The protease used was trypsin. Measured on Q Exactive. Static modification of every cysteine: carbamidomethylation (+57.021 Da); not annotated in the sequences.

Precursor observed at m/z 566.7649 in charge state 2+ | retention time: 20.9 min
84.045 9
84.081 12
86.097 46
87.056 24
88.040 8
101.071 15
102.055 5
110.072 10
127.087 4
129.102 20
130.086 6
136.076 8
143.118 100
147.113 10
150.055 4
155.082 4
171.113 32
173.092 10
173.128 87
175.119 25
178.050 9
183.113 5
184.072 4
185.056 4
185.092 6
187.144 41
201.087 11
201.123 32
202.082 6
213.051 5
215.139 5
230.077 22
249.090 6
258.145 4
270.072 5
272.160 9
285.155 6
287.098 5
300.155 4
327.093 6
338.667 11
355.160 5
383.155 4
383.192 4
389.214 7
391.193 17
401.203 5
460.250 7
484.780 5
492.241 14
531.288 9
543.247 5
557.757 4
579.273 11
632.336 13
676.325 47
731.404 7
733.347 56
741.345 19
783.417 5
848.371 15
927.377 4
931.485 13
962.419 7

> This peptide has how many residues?
11 residues long.

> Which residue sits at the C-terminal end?
Residue: arginine (R).

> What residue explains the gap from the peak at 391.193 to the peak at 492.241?
The residue matching the gap of 101.048 is threonine (T), residue mass 101.048.

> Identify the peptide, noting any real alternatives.
GLNDGPSTTDR (0.99)

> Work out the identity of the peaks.
y1 +R 175.119
y3 +TD 391.193
y4 +T 492.241
y5 +S 579.273
y6 +P 676.325
y6++ 338.667
y7 +G 733.347
y8 +D 848.371
y9 +N 962.419
b2 +GL 171.113
b3 +N 285.155
b4-NH3 383.155
a2 143.118
p-H2O++ 557.757
GP-CO internal 127.087
GP internal 155.082
PS internal 185.092
ND-CO internal 202.082
ND internal 230.077
NDG internal 287.098
L/I immonium 86.097
N immonium 87.056
D immonium 88.040
Another precursor seems to contribute: TVAEVTAANQK [z=2] - y1 147.113, b2 201.123, b3 272.160, y3 389.214, b4 401.203, y4 460.250, y5 531.288, y6 632.336, y7 731.404, y9 931.485